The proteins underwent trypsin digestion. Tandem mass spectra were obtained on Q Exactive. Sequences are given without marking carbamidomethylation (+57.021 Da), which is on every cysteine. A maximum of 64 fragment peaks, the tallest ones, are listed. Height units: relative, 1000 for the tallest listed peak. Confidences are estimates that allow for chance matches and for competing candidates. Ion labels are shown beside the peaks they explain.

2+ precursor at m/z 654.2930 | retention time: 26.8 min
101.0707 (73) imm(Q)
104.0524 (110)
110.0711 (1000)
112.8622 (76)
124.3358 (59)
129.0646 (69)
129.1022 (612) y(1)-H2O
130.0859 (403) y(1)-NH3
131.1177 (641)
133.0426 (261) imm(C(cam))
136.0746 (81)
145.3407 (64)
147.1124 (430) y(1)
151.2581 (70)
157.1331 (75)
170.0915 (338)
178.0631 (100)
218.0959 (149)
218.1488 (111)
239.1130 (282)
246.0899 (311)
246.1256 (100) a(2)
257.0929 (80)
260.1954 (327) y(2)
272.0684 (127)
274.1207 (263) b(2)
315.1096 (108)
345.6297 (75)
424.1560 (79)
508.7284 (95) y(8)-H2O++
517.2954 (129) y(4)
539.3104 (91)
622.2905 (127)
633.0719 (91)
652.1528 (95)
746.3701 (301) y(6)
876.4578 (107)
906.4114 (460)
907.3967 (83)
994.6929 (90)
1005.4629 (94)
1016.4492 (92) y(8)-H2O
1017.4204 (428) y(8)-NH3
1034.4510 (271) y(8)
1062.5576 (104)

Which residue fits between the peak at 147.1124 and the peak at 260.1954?
The two peaks differ by 113.0830; this matches leucine or isoleucine (L/I), residue mass 113.0841.

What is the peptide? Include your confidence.
LCQCNDEQLK (90%)

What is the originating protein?
Gasdermin pore forming domain-containing protein (MEDL_1175, A0A8S3PQT0), residues 411 to 420.

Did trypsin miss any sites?
There are none.

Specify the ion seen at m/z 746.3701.
The ion at m/z 746.3701 is y(6), corresponding to the last 6 residues (NDEQLK), charge 1+.

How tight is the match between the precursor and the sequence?
Calculation gives m/z 654.2896, hence an error of +5.3 ppm.